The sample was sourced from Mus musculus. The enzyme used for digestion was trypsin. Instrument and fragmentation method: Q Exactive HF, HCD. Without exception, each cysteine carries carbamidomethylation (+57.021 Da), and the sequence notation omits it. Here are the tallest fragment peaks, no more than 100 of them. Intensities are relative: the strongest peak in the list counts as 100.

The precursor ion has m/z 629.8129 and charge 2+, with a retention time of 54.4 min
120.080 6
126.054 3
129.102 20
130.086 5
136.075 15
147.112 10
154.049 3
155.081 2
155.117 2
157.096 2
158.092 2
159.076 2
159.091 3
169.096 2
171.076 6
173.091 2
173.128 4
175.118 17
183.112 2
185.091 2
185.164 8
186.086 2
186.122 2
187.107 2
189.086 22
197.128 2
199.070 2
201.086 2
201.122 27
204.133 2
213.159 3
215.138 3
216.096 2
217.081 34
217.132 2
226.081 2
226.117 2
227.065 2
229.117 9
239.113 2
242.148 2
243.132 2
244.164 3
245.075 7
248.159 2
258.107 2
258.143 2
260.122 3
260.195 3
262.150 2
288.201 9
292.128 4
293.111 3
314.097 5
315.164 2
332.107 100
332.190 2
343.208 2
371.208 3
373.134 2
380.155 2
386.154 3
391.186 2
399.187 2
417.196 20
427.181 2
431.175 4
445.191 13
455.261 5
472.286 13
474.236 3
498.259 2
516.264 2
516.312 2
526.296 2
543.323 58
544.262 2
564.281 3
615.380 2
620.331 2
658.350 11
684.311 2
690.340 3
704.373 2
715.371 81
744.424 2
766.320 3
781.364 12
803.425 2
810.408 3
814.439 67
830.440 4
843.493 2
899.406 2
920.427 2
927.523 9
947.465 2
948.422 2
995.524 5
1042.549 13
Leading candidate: SEDIVGDAPLSR (0.99)
Modified residues: none; Share of listed intensity explained: 73%; Bond coverage: 9 of 11; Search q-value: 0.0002; Protein: Isoform 3 of Titin (Ttn, A2ASS6-3); Position in protein: 3693-3704; Taxon: Mus musculus; Residues the ladder does not order: S1-E2, P9-L10
Labelled peaks: 332.107 = b3 | 715.371 = y7 | 814.439 = y8 | 543.323 = y5 | 217.081 = b2 | 201.122 = internal-LS | 189.086 = a2 | 129.102 = internal-VG-CO | 417.196 = a4 | 175.118 = y1 | 445.191 = b4 | 1042.549 = y10 | 472.286 = y4 | 658.350 = y6 | 229.117 = internal-DI | 927.523 = y9 | 185.164 = internal-IV-CO | 245.075 = internal-ED | 314.097 = b3-H2O | 455.261 = y4-NH3 | 173.128 = internal-LS-CO | 213.159 = internal-IV | 516.264 = a5 | 157.096 = internal-VG | 427.181 = b4-H2O | 158.092 = y1-NH3 | 169.096 = internal-AP | 262.150 = y2 | 199.070 = b2-H2O | 183.112 = internal-LS-H2O | 227.065 = internal-ED-H2O | 526.296 = y5-NH3 | 544.262 = b5